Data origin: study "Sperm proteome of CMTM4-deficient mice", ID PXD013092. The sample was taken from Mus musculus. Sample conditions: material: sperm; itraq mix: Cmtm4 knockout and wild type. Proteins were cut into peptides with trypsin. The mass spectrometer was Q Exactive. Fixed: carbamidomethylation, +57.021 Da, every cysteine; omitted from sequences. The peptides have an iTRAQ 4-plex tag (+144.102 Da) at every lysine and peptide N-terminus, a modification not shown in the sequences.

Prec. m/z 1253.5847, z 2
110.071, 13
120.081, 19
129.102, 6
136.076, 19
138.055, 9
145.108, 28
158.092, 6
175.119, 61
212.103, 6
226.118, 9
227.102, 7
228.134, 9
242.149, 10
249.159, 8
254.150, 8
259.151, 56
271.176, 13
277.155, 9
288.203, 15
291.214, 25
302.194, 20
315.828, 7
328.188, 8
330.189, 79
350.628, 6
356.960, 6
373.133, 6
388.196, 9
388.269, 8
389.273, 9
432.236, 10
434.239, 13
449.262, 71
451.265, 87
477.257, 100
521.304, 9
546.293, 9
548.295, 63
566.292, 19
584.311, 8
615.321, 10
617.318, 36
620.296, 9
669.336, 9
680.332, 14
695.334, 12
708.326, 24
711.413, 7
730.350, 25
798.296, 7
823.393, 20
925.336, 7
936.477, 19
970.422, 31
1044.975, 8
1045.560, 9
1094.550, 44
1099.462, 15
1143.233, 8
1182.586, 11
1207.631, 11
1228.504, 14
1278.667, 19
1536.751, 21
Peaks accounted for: 175.12 is y1+, 288.20 is y2+, 451.27 is y3+, 566.29 is y4+, 695.33 is y5+, 823.39 is y6+, 936.48 is y7+, 1094.55 is y9+, 1207.63 is y10+, 1278.67 is y11+, 1536.75 is y13+, 259.15 is b1+, 330.19 is b2+, 477.26 is b3+, 548.30 is b4+, 708.33 is b5+, 970.42 is b7+, 1099.46 is b8+, 1228.50 is b9+, 158.09 is y1-NH3+, 271.18 is y2-NH3+, 434.24 is y3-NH3+, 302.19 is a2+, 449.26 is a3+, 680.33 is a5+, 242.15 is IQ internal, 249.16 is YL-CO internal, 277.16 is YL internal, 373.13 is QED internal, 120.08 is F immonium, 136.08 is Y immonium, 145.11 is cleaved tag
Top candidate: NAFACFDEEAIGTIQEDYLR [0.99]
Modifications: only the fixed ones | Elemental formula: C107[13C]3H164N27[15N]O37S | Precursor error: -2.2 ppm | Explained intensity: 74% | Backbone bonds with an ion: 17 of 19 | Observed mass: 2505.155 Da | Order not fixed by the main ion series: F6-D7, G12-T13